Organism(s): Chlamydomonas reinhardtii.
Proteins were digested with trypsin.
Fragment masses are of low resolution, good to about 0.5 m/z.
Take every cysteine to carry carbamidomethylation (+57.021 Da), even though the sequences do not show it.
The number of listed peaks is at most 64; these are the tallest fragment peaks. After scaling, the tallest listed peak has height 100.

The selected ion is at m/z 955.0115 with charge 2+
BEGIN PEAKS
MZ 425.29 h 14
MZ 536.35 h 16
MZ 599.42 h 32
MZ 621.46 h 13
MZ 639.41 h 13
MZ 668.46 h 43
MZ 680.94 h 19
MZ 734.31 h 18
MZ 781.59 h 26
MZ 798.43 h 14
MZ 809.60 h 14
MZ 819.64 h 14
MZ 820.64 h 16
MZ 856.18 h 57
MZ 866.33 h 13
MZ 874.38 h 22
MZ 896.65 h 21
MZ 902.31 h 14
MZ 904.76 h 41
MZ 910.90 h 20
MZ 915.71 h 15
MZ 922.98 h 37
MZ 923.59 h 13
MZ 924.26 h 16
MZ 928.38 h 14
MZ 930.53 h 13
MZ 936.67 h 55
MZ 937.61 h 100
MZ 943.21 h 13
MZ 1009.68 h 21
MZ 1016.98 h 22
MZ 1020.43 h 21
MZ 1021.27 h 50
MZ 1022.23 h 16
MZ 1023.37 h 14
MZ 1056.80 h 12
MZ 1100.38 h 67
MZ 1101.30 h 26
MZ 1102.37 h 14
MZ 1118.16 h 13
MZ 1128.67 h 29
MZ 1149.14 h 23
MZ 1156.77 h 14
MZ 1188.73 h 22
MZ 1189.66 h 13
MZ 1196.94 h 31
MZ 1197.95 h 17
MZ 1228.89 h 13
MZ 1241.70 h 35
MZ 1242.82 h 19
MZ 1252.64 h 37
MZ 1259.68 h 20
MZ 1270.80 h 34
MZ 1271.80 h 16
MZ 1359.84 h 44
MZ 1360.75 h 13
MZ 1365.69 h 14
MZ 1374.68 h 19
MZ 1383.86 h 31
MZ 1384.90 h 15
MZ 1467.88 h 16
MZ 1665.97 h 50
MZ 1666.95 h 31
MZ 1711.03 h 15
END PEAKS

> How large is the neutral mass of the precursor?
Using (m/z − 1.00728) × 2, the mass is 1908.008 Da.

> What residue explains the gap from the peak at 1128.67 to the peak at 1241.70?
Peak-to-peak difference 113.03; matches leucine or isoleucine (L/I), residue mass 113.08.

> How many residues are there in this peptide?
17 residues.

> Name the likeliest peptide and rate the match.
TPPMVLNM(+15.99)LDLPVLDPK (very strong)

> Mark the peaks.
y15++	856.18
b15	1665.97
y6	668.46
y16++	904.76
b11	1241.70
y11	1270.80
y12	1383.86
b15 isotope	1666.95
b10	1128.67
y7	781.59
y8	896.65
y9	1009.68
b11 isotope	1242.82
y11 isotope	1271.80
y12 isotope	1384.90
y15	1711.03
y10	1156.77
b6-H2O	621.46
b6	639.41

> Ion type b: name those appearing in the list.
b6, b10, b11 and b15.

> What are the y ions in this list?
y6, y7, y8, y9, y10, y11, y12, y15 and y16.

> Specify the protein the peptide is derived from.
Peptidase M11 gametolysin domain-containing protein (CHLRE_03g144564v5, A8J363), residues 587 to 603.

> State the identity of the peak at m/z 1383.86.
At m/z 1383.86 the ion is y12, which denotes the last 12 residues (LNMLDLPVLDPK), charge 1+.